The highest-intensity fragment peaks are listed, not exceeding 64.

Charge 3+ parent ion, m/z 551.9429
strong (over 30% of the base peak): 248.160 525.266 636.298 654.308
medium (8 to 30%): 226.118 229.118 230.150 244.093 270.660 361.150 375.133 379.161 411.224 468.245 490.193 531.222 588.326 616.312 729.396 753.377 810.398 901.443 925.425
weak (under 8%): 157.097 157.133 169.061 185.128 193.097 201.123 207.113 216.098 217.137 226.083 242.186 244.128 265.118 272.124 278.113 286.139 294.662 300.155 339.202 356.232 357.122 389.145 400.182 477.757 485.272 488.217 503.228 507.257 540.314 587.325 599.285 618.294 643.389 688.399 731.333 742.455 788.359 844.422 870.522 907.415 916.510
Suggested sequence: IKNEMLDGVEGGYTK [near certain, 99%]
Modified residues: none | Calculated monoisotopic mass: 1652.8080 Da | Intensity explained: 76% | Cleavages seen: 12 of 14 | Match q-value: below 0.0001 | Source protein: Aconitate hydratase (acnA, Q5LR20) | Location: 730-744 | Order not shown by the fragments: I1-K2, T14-K15
Annotation: 157.097 is int GV, 201.123 is int LD-CO, 216.098 is int NE-CO, 226.083 is int NE-H2O, 229.118 is int LD, 230.150 is y2-H2O, 242.186 is b2, 244.093 is int NE, 248.160 is y2, 265.118 is int YT, 272.124 is int DGV, 278.113 is int GGY, 286.139 is int LDG, 339.202 is b3-NH3, 356.232 is b3, 357.122 is int NEM-H2O, 375.133 is int NEM, 379.161 is int GGYT, 411.224 is y3, 468.245 is y4, 485.272 is b4, 488.217 is int NEML, 503.228 is int KNEM, 507.257 is y5-H2O, 525.266 is y5, 599.285 is b5-NH3, 616.312 is b5, 636.298 is y6-H2O, 654.308 is y6, 729.396 is b6, 753.377 is y7, 810.398 is y8, 844.422 is b7, 901.443 is b8, 907.415 is y9-H2O, 925.425 is y9

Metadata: The study covers Alteromonas macleodii and Ruegeria pomeroyi DSS-3. Sample conditions: strain: DSS-3; material: cells; medium: acetate. enzyme=trypsin. Acquisition was done on Orbitrap Fusion.